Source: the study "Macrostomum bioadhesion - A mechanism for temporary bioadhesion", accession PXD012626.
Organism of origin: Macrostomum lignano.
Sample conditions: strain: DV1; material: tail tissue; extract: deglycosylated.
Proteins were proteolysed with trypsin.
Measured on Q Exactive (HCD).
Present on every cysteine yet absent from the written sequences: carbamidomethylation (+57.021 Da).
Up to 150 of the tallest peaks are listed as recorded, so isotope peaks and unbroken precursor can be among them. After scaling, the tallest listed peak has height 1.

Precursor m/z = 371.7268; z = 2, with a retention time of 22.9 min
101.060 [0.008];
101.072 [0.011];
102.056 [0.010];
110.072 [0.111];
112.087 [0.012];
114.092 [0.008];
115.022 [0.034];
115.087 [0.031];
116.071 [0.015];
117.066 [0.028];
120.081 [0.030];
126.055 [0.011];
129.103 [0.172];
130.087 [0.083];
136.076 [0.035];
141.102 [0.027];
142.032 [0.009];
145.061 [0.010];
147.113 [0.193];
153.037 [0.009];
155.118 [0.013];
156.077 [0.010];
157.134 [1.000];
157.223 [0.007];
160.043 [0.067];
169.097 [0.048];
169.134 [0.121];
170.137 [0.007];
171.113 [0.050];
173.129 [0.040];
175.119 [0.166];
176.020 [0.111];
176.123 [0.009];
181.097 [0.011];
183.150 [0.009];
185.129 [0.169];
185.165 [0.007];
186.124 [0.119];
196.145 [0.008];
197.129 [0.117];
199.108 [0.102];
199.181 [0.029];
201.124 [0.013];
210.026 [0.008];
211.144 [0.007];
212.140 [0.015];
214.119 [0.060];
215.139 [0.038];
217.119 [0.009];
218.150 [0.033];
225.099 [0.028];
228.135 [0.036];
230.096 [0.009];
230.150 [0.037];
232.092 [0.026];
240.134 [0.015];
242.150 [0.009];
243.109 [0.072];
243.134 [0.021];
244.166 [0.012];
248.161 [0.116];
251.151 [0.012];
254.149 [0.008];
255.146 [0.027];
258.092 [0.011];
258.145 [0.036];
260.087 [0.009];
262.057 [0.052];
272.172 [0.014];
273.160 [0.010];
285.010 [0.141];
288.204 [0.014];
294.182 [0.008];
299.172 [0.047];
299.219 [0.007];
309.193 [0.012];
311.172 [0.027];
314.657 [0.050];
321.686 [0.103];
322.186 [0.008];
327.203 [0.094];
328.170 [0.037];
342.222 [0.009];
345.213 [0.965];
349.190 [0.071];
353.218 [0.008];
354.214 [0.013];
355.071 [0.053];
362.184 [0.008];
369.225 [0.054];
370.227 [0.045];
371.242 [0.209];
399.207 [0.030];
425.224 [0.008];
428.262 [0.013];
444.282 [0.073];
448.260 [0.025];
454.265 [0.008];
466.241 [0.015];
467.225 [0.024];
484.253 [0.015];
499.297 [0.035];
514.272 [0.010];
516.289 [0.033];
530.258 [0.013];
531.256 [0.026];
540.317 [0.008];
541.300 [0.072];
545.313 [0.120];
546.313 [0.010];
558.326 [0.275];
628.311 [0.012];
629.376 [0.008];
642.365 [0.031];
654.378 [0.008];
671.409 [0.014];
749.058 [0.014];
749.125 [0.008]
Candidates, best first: {"LANSIPK": 0.80}
Labelled peaks:
147.11	y1 +K
244.17	y2 +P
444.28	y4 +SI
558.33	y5 +N
185.13	b2 +LA
299.17	b3 +N
129.10	y1-H2O
130.09	y1-NH3
540.32	y5-H2O
541.30	y5-NH3
157.13	a2